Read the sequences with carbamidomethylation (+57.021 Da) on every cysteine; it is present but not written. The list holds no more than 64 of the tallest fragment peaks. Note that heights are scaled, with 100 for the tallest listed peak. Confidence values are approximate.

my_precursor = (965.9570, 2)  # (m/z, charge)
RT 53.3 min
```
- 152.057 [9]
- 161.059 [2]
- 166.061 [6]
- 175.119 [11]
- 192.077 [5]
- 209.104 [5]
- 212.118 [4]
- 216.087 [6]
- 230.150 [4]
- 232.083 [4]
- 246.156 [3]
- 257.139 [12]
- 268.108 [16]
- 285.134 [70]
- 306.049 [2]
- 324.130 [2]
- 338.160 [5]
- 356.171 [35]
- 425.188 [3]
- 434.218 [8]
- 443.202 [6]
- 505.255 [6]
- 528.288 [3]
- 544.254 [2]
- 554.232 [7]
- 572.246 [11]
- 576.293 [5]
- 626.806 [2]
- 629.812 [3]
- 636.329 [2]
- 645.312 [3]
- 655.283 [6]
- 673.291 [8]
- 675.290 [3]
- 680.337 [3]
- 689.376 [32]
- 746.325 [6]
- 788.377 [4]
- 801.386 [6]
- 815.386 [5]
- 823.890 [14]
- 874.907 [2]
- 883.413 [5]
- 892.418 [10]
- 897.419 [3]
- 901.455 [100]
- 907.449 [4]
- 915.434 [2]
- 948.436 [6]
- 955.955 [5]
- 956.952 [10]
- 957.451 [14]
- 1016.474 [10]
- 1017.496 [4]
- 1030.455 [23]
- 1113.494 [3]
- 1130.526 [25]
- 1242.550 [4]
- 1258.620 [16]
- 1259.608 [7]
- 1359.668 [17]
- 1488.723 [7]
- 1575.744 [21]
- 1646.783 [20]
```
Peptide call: FHASETKNDPDLAAGMAR
Probability: 99%
PTMs: none | Monoisotopic mass: 1929.9003 Da | Share of listed intensity explained: 84% | Observed mass: 1929.899 Da
Marked peaks: 175.12 y1, 209.10 int HA, 230.15 int TK, 246.16 y2, 257.14 a2, 285.13 b2, 338.16 b3-H2O, 356.17 b3, 425.19 b4-H2O, 434.22 y4, 443.20 b4, 505.26 y5, 544.25 a5, 554.23 b5-H2O, 572.25 b5, 576.29 y6, 629.81 y12++, 655.28 b6-H2O, 673.29 b6, 680.34 y13++, 689.38 y7, 788.38 y15++, 801.39 b7, 815.39 y16-NH3++, 823.89 y16++, 883.41 y17-H2O++, 892.42 y17++, 897.42 b8-H2O, 901.46 y9, 915.43 b8, 956.95 precursor-H2O++, 957.45 precursor-NH3++, 1016.47 y10, 1030.46 b9, 1113.49 y11-NH3, 1130.53 y11, 1258.62 y12, 1359.67 y13, 1488.72 y14, 1575.74 y15, 1646.78 y16

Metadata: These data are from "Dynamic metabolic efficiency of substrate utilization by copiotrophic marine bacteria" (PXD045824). The study's record names Alteromonas macleodii and Ruegeria pomeroyi DSS-3. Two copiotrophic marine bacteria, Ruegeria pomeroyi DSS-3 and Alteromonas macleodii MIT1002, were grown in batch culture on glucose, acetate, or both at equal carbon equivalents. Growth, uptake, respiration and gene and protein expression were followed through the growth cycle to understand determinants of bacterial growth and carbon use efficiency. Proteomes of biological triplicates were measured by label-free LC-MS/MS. Conditions of this sample: strain: DSS-3; material: cells; medium: glucose + acetate. Digestion was done with trypsin. Instrument: Orbitrap Fusion.